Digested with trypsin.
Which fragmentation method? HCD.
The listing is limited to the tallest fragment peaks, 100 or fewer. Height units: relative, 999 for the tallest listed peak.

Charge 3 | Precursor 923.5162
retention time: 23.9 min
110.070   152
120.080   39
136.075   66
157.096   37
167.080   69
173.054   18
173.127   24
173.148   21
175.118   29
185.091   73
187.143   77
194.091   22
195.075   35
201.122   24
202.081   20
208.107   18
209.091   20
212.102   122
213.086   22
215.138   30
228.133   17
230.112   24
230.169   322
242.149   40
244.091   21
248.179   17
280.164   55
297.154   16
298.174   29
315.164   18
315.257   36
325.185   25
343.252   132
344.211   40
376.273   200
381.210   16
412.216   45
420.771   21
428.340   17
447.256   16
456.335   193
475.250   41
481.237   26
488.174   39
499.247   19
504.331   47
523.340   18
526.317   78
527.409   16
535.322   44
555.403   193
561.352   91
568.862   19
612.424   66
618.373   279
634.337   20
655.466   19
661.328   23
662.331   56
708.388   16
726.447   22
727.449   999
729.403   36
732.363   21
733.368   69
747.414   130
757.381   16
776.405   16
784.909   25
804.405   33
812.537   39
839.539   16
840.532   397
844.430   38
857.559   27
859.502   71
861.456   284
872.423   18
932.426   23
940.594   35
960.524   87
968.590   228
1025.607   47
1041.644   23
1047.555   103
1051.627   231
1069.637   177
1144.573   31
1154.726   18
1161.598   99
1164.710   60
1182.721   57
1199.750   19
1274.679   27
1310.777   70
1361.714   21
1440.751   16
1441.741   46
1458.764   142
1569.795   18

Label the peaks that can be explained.
| m/z | ion |
|---|---|
| 376.273 | y1 +K[TMT6plex] |
| 504.331 | y2 +Q |
| 561.352 | y3 +G |
| 618.373 | y4 +G |
| 747.414 | y5 +E |
| 861.456 | y6 +N |
| 960.524 | y7 +V |
| 1047.555 | y8 +S |
| 1161.598 | y9 +N |
| 1274.679 | y10 +L |
| 1361.714 | y11 +S |
| 1458.764 | y12 +P |
| 343.252 | b1 +[TMT6plex]-L |
| 456.335 | b2 +L |
| 555.403 | b3 +V |
| 612.424 | b4 +G |
| 727.449 | b5 +D |
| 840.532 | b6 +I |
| 968.590 | b7 +Q |
| 1069.637 | b8 +T |
| 1182.721 | b9 +I |
| 1310.777 | b10 +Q |
| 729.403 | y5-H2O |
| 844.430 | y6-NH3 |
| 1144.573 | y9-NH3 |
| 1440.751 | y12-H2O |
| 1441.741 | y12-NH3 |
| 1569.795 | y13-NH3 |
| 784.909 | y13-H2O²⁺ |
| 1051.627 | b8-H2O |
| 1164.710 | b9-H2O |
| 315.257 | a1 |
| 428.340 | a2 |
| 527.409 | a3 |
| 812.537 | a6 |
| 940.594 | a7 |
| 1041.644 | a8 |
| 1154.726 | a9 |
| 157.096 | int VG |
| 167.080 | int PS-H2O |
| 173.054 | int GD |
| 173.127 | int SL-CO |
| 185.091 | int PS |
| 187.143 | int TI-CO |
| 201.122 | int SL |
| 202.081 | int NS |
| 212.102 | int QT-H2O |
| 215.138 | int TI |
| 228.133 | int LN |
| 230.112 | int QT |
| 242.149 | int IQ |
| 244.091 | int NE |
| 280.164 | int PSL-H2O |
| 297.154 | int SLN-H2O |
| 298.174 | int PSL |
| 315.164 | int SLN |
| 412.216 | int PSLN |
| 499.247 | int PSLNS |
| 230.169 | intact tag |

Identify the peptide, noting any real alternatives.
[TMT6plex]-LLVGDIQTIQPSLNSVNEGGQK[TMT6plex] - 99%

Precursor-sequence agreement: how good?
The expected m/z is 923.5235, making the error -7.9 ppm.

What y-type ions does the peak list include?
y1, y2, y3, y4, y5, y6, y7, y8, y9, y10, y11 and y12.

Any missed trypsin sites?
None.

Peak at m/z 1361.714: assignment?
The ion y11 accounts for m/z 1361.714: the last 11 residues (SLNSVNEGGQK), charge 1+.